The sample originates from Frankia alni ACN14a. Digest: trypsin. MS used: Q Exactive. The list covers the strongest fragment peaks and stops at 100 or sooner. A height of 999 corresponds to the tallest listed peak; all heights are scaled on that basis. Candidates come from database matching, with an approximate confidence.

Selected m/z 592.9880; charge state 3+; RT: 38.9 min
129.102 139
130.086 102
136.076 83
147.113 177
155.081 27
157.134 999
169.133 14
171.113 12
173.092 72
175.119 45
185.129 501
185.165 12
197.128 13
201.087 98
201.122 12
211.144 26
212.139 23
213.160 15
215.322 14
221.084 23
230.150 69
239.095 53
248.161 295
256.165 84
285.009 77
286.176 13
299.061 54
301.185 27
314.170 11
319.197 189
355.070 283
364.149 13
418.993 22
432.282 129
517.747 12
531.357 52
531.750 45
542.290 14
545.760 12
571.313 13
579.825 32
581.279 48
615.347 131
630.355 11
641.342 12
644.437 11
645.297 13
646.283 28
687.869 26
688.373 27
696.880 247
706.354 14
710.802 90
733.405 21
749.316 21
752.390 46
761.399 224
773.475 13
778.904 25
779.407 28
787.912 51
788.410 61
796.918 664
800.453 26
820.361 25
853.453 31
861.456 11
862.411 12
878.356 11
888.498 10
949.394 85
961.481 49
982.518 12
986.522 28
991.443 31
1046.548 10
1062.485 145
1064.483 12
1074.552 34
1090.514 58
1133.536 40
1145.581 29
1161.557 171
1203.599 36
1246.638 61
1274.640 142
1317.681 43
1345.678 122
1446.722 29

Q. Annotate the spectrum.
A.
* 147.113 = y1 +K
* 248.161 = y2 +T
* 319.197 = y3 +A
* 432.282 = y4 +L
* 531.357 = y5 +V
* 644.437 = y6 +I
* 773.475 = y7 +E
* 888.498 = y8 +D
* 579.825 = y10^2+ +NR
* 615.347 = y11^2+ +A
* 696.880 = y12^2+ +Y
* 761.399 = y13^2+ +E
* 796.918 = y14^2+ +A
* 853.453 = y15^2+ +L
* 185.129 = b2 +AL
* 256.165 = b3 +A
* 1133.536 = b10
* 1345.678 = b12 +IV
* 129.102 = y1-18
* 130.086 = y1-17
* 230.150 = y2-18
* 301.185 = y3-18
* 571.313 = y10-17^2+
* 687.869 = y12-18^2+
* 688.373 = y12-17^2+
* 752.390 = y13-18^2+
* 787.912 = y14-18^2+
* 788.410 = y14-17^2+
* 157.134 = a2
* 1317.681 = a12
* 155.081 = int(AT-18)
* 173.092 = int(AT)
* 185.165 = int(IV-28)
* 201.087 = int(AE)
* 213.160 = int(IV)
* 286.176 = int(LAT)
* 314.170 = int(LAE)
* 364.149 = int(AEY)
* 136.076 = Y immonium

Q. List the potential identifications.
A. ALAEYANRDEIVLATK (confident)

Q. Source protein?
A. Aldo/keto oxidoreductase, NAD(P)-dependent, related to aryl-alcohol dehydrogenases (FRAAL3972, Q0RIQ3), residues 73 to 88.

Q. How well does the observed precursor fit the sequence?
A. Calculation gives m/z 592.9879, hence an error of +0.2 ppm.

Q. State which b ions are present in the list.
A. b2, b3, b10 and b12.

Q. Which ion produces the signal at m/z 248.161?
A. The identity of the m/z 248.161 peak is y2: the last 2 residues (TK), charge 1+.